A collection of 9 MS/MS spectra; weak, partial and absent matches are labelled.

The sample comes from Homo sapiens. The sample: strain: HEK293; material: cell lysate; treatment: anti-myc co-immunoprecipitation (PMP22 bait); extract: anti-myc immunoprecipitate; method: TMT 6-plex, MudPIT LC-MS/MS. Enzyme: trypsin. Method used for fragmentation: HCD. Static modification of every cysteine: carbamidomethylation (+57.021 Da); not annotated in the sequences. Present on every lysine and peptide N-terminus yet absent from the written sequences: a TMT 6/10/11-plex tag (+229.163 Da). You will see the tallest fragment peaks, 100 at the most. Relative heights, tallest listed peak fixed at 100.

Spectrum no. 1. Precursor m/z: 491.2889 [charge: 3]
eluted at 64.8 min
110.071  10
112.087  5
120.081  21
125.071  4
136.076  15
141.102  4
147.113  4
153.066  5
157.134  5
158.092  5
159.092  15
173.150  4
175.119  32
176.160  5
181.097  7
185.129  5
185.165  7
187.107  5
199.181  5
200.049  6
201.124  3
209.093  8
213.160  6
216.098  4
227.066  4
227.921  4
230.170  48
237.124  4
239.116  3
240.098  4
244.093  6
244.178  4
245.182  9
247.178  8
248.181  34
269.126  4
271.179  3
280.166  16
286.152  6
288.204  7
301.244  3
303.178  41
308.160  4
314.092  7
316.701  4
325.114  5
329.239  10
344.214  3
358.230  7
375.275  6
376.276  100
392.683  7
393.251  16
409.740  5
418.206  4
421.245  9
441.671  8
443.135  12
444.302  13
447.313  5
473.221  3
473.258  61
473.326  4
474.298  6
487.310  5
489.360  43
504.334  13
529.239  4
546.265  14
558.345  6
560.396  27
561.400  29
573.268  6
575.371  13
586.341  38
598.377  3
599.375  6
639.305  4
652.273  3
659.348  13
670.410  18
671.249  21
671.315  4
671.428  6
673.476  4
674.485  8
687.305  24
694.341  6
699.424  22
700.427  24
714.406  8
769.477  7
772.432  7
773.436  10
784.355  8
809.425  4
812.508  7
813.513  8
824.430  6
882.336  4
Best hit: QDLLLLQDQR at M+1 99%
Matched peaks:
  112.087 immonium R-NH3
  158.092 y1-NH3
  175.119 y1
  230.170 tag ion
  286.152 y2-NH3
  303.178 y2
  358.230 b1
  418.206 y3
  473.258 b2
  529.239 y4-NH3
  546.265 y4
  558.345 a3
  586.341 b3
  659.348 y5
  671.428 a4
  699.424 b4
  700.427 b4 M+1
  772.432 y6
  773.436 y6 M+1
  812.508 b5
  813.513 b5 M+1

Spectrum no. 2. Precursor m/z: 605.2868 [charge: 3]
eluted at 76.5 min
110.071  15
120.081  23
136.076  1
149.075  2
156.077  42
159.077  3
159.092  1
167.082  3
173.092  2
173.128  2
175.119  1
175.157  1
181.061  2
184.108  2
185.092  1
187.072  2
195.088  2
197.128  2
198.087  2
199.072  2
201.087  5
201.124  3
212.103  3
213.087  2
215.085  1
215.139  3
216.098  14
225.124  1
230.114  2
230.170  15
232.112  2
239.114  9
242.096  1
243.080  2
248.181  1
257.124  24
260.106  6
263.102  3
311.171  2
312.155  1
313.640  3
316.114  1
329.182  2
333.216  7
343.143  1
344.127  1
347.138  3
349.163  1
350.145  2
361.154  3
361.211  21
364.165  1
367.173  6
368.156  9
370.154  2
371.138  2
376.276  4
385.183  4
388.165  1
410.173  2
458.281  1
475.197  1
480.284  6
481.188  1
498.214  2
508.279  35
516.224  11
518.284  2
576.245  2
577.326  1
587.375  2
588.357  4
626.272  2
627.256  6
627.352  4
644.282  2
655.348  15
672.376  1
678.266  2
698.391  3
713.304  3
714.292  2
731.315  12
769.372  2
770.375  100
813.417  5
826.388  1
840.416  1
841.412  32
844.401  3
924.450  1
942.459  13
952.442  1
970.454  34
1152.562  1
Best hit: MFFDAELSQMQTH 99%
Matched peaks:
  110.071 immonium H
  120.081 immonium F
  156.077 y1
  159.077 internal DA-CO
  173.092 internal AE-CO
  173.128 internal LS-CO
  187.072 internal DA
  198.087 internal SQ-H2O
  201.087 internal AE
  201.124 internal LS
  212.103 internal QT-H2O
  216.098 internal SQ
  230.114 internal QT
  230.170 tag ion
  232.112 internal QM-CO
  239.114 y2-H2O
  257.124 y2
  260.106 internal QM
  263.102 internal FD
  311.171 internal LSQ-H2O
  313.640 y5-H2O++
  316.114 internal DAE
  329.182 internal LSQ
  333.216 a1
  343.143 internal MQT-H2O
  347.138 internal SQM
  361.154 internal MQT
  361.211 b1
  367.173 y3-H2O
  368.156 y3-NH3
  385.183 y3
  388.165 internal QMQ
  410.173 internal FFD
  475.197 internal SQMQ
  480.284 a2
  498.214 y4-H2O
  508.279 b2
  516.224 y4
  626.272 y5-H2O
  627.256 y5-NH3
  627.352 a3
  644.282 y5
  655.348 b3
  713.304 y6-H2O
  714.292 y6-NH3
  731.315 y6
  770.375 b4
  813.417 a5
  826.388 y7-H2O
  841.412 b5
  844.401 y7
  942.459 a6
  952.442 b6-H2O
  970.454 b6
  1152.562 b8-H2O

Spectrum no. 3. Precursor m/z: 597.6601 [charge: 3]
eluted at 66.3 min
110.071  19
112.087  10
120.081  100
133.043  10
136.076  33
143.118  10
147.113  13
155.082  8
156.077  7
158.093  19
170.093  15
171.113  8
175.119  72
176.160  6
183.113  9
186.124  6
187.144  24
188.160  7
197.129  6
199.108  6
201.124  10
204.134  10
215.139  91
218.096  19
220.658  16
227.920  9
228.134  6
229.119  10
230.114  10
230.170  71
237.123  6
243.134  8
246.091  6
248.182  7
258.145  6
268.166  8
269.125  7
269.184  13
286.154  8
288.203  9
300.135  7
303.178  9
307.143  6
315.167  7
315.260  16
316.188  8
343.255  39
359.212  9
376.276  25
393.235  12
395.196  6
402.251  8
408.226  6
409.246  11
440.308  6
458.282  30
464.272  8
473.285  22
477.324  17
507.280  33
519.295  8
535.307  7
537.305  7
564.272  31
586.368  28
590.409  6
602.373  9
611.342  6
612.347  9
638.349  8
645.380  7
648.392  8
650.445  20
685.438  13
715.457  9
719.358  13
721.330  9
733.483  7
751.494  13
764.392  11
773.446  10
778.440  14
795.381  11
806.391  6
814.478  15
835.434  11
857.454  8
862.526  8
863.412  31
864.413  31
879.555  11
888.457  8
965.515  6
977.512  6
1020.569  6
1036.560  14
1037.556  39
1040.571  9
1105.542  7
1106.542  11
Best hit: YNPDSGLEVLAVQR at M+1 99%
Matched peaks:
  112.087 immonium R-NH3
  136.076 immonium Y
  158.093 y1-NH3
  175.119 y1
  230.170 tag ion
  258.145 internal SGL
  286.154 y2-NH3
  303.178 y2
  393.235 b1
  402.251 y3
  473.285 y4
  507.280 b2
  586.368 y5
  685.438 y6
  719.358 b4
  806.391 b5
  814.478 y7
  863.412 b6
  864.413 b6 M+1
  1105.542 b8
  1106.542 b8 M+1

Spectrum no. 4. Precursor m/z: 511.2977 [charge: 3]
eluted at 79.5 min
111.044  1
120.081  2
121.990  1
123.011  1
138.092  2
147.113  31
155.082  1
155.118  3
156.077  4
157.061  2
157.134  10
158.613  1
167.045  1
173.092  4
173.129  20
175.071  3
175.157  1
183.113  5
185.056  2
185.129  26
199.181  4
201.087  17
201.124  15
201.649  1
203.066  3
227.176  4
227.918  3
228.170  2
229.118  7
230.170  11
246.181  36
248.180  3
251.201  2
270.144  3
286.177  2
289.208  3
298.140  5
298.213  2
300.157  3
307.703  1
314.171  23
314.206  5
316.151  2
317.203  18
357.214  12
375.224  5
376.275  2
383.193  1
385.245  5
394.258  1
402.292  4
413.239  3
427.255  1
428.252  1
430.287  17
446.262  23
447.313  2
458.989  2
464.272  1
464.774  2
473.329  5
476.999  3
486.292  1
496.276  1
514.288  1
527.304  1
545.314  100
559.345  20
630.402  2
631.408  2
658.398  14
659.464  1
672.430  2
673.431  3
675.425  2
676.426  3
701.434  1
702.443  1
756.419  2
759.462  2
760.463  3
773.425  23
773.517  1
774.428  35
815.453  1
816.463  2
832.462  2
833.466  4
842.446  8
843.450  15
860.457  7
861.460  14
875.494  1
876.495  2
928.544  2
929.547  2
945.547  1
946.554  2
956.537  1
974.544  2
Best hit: no confident match

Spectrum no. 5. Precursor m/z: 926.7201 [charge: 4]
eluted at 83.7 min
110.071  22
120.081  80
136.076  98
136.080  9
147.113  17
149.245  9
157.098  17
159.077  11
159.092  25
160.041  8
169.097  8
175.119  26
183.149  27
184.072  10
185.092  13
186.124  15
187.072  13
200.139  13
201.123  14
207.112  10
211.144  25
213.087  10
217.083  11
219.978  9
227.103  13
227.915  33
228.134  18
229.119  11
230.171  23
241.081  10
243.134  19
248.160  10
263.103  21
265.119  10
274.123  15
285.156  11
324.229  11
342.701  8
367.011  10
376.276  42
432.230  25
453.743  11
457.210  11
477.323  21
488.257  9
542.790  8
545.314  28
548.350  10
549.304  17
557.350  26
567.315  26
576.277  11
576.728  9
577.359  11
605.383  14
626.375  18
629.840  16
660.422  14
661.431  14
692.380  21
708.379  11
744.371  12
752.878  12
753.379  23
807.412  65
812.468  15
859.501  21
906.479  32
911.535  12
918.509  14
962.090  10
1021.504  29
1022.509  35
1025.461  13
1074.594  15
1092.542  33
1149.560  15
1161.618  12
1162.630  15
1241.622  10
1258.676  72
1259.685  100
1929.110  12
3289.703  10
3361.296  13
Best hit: SDIFDVDAGQNLELEYASM(ox)VPSSQGNLSILSR at M+3 90%
Matched peaks:
  120.081 immonium F
  136.076 immonium Y
  175.119 y1
  230.171 tag ion
  285.156 internal GNL
  432.230 b2
  545.314 b3
  629.840 y12++
  692.380 b4
  807.412 b5
  859.501 y8
  906.479 b6
  1021.504 b7
  1022.509 b7 M+1
  1074.594 y10
  1092.542 b8
  1149.560 b9
  1161.618 y11
  1162.630 y11 M+1
  1258.676 y12
  1259.685 y12 M+1

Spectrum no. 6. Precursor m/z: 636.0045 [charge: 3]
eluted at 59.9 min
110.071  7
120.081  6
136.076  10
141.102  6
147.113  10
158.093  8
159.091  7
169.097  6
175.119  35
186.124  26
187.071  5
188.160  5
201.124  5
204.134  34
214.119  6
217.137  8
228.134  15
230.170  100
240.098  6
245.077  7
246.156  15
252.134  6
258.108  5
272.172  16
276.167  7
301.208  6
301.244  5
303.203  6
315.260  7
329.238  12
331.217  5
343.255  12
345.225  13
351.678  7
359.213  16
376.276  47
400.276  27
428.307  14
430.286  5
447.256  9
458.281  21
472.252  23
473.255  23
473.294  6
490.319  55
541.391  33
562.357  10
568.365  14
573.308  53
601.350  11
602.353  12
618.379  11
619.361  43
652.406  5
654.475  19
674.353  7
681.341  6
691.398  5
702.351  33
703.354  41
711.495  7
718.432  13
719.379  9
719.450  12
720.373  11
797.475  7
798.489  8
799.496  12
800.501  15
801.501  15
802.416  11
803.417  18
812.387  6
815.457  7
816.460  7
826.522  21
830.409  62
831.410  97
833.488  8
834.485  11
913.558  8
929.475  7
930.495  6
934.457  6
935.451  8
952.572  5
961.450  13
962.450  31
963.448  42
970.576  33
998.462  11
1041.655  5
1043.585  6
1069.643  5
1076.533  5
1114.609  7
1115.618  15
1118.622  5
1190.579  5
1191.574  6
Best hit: EVDEQMLNVQ(deam)NK 99%
Matched peaks:
  230.170 tag ion
  331.217 a1
  359.213 b1
  376.276 y1
  430.286 a2
  458.281 b2
  473.294 y2-NH3
  490.319 y2
  573.308 b3
  601.350 y3-H2O
  619.361 y3
  674.353 a4
  702.351 b4
  718.432 y4
  802.416 a5
  830.409 b5
  961.450 b6

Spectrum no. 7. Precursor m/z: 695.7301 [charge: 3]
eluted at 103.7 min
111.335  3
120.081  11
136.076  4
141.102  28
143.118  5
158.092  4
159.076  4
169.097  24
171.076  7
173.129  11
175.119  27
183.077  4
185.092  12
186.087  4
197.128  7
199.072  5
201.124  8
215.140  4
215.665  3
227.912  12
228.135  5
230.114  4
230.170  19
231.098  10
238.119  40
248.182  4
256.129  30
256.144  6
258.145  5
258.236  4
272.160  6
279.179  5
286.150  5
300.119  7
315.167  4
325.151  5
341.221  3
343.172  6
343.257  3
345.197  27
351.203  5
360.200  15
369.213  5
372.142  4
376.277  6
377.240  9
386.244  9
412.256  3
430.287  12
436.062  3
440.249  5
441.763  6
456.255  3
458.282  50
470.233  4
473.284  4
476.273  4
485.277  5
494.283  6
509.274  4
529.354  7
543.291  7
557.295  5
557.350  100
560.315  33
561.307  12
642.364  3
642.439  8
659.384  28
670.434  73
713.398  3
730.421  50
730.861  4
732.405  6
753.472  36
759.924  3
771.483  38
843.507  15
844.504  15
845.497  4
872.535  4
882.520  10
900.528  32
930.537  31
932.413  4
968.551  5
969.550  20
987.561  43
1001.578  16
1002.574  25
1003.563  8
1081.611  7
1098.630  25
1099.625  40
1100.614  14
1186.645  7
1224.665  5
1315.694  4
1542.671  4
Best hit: DIVLTQ(deam)SPASLAVSLGQR 90%
Matched peaks:
  141.102 internal PA-CO
  158.092 y1-NH3
  159.076 internal AS
  169.097 internal PA
  173.129 internal SL-CO
  175.119 y1
  185.092 internal SP
  186.087 internal GQ
  197.128 internal LT-H2O
  201.124 internal SL
  215.140 internal LT
  230.170 tag ion
  231.098 internal TQ(deam)
  238.119 internal SPA-H2O
  256.129 internal SPA
  258.145 internal AVS
  272.160 internal ASL
  286.150 y2-NH3
  343.172 y3-NH3
  345.197 b1
  360.200 y3
  369.213 internal PASL
  430.287 a2
  440.249 internal PASLA
  456.255 y4-NH3
  458.282 b2
  473.284 y4
  529.354 a3
  543.291 y5-NH3
  557.350 b3
  560.315 y5
  642.364 y6-NH3
  642.439 a4
  659.384 y6
  670.434 b4
  713.398 y7-NH3
  730.421 y7
  753.472 b5-H2O
  771.483 b5
  843.507 y8
  844.504 y8 M+1
  872.535 a6
  882.520 b6-H2O
  900.528 b6
  930.537 y9
  969.550 b7-H2O
  987.561 b7
  1001.578 y10
  1081.611 y11-NH3
  1098.630 y11
  1224.665 b10-H2O

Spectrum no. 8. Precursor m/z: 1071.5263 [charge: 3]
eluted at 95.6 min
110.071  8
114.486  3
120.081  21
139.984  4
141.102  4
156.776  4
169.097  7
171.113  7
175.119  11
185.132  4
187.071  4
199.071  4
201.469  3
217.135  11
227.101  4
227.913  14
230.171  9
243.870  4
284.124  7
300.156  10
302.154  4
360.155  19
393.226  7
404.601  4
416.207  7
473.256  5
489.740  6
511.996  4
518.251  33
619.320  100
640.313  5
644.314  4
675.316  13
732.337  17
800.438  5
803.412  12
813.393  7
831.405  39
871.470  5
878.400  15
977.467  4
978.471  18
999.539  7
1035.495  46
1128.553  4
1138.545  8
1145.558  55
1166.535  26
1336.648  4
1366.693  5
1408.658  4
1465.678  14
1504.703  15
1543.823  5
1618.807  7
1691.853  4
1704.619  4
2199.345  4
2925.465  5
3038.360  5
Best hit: DQSDGVFGMLGEILP(ox)FDPAVGSDPEFAR at M+1 99%
Matched peaks:
  120.081 immonium F
  141.102 internal PA-CO
  169.097 internal PA
  171.113 internal LG
  175.119 y1
  187.071 internal GE
  227.101 internal PE
  230.171 tag ion
  284.124 internal DPA
  300.156 internal LGE
  302.154 internal GML
  360.155 internal FDP
  393.226 y3
  473.256 b2
  619.320 y5
  675.316 b4
  732.337 b5
  803.412 a6
  813.393 b6-H2O
  831.405 b6
  878.400 y8
  977.467 y9
  978.471 b7
  1035.495 b8
  1138.545 a9
  1145.558 y11
  1166.535 b9
  1336.648 b11
  1465.678 b12
  1691.853 b14

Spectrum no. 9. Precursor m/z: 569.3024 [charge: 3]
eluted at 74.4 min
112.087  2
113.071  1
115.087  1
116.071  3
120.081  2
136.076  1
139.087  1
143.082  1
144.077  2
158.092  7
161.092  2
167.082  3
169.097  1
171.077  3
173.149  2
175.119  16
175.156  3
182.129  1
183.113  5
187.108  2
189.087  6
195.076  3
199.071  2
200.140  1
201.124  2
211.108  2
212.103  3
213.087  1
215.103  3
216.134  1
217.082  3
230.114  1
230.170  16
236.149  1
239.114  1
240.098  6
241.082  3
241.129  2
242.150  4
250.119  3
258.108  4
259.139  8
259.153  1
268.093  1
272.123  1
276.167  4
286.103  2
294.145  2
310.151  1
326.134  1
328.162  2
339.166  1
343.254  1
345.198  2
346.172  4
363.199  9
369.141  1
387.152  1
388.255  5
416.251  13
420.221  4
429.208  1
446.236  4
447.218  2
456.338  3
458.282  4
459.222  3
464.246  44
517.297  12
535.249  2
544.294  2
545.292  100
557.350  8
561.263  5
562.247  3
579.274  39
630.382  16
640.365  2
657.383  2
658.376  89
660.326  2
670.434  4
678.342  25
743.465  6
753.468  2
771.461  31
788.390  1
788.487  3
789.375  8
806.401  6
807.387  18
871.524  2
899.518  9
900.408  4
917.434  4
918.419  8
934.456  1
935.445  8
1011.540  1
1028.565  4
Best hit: WELLQQ(deam)VDTSTR 90%; WELLQ(deam)QVDTSTR 5%
The fragments leave the site open.
Matched peaks (first sequence):
  112.087 immonium R-NH3
  158.092 y1-NH3
  161.092 internal TS-CO
  171.077 internal TS-H2O
  175.119 y1
  187.108 internal VD-CO
  189.087 internal TS
  199.071 internal DT-H2O
  215.103 internal VD
  217.082 internal DT
  230.114 internal QQ(deam)-CO
  230.170 tag ion
  242.150 internal LQ
  258.108 internal QQ(deam)
  259.139 y2-NH3
  276.167 y2
  346.172 y3-NH3
  363.199 y3
  388.255 a1
  416.251 b1
  446.236 y4-H2O
  447.218 y4-NH3
  459.222 y8-H2O++
  464.246 y4
  517.297 a2
  545.292 b2
  561.263 y5-H2O
  562.247 y5-NH3
  579.274 y5
  630.382 a3
  640.365 b3-H2O
  658.376 b3
  660.326 y6-H2O
  678.342 y6
  743.465 a4
  771.461 b4
  789.375 y7-H2O
  807.387 y7
  871.524 a5
  899.518 b5
  917.434 y8-H2O
  918.419 y8-NH3
  935.445 y8
  1011.540 b6-NH3
  1028.565 b6